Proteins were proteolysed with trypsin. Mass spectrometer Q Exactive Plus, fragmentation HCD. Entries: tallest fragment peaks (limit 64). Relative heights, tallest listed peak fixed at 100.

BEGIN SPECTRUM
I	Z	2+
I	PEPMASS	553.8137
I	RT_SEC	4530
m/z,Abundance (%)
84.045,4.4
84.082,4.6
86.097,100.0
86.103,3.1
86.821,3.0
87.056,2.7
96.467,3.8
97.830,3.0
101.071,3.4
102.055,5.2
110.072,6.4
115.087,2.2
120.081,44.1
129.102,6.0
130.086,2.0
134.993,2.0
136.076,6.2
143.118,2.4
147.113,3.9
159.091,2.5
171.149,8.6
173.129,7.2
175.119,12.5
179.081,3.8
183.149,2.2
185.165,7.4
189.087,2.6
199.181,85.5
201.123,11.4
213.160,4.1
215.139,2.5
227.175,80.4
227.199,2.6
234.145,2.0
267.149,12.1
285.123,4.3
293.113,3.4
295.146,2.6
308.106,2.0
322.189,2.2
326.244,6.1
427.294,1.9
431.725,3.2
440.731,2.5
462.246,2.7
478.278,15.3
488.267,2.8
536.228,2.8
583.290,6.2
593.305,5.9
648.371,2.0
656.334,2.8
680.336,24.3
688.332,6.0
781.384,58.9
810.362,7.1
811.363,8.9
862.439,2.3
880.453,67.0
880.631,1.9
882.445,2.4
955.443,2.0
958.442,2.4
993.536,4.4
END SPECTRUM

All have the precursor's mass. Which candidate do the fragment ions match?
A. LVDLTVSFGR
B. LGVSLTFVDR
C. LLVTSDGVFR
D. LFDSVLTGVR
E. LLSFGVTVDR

C, which is LLVTSDGVFR. For the b and y ions, the match counts are 3 for A, 2 for B, 12 for C, 2 for D and 5 for E.

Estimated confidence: 0.99
Explained peaks:
175.119  y1
322.189  y2
478.278  y4
593.305  y5
680.336  y6
781.384  y7
880.453  y8
440.731  y8++
993.536  y9
227.175  b2
326.244  b3
427.294  b4
862.439  y8-H2O
431.725  y8-H2O++
488.267  y9-H2O++
199.181  a2
173.129  int. VT-CO
185.165  int. LV-CO
189.087  int. TS
201.123  int. VT
213.160  int. LV
86.097  imm. L/I
120.081  imm. F